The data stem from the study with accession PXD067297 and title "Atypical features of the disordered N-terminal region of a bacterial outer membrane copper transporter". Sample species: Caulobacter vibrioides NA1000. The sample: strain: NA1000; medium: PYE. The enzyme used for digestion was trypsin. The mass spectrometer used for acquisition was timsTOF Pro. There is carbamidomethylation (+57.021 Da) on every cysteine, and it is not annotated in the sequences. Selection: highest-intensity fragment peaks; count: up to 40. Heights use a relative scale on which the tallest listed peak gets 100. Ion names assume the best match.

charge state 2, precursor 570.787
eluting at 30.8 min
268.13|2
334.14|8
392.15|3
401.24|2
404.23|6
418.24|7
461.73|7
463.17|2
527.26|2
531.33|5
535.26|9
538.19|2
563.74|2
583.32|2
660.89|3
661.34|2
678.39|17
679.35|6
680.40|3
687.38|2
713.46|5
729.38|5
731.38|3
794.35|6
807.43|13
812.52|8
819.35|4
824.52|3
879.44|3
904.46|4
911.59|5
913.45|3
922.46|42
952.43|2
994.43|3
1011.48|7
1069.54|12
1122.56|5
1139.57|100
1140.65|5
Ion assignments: y3 +RDK = 418.24; y4 +L = 531.33; y5 +F = 678.39; y6 +E = 807.43; y6 2+ = 404.23; y7 +D = 922.46; y7 2+ = 461.73; y8 +F = 1069.54; y8 2+ = 535.26; b3 +AFD = 334.14; b7 = 879.44; y7-H2O = 904.46; FDE internal = 392.15
Interpretation: AFDEFLRDK (0.99)
Modifications: none
Formula: C52H77N13O16
Calculated monoisotopic mass: 1139.5611 Da
Intensity explained: 41%
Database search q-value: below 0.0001
Protein's organism: Caulobacter vibrioides
Measured neutral mass: 1139.559 Da
Residues the ladder does not order: D8-K9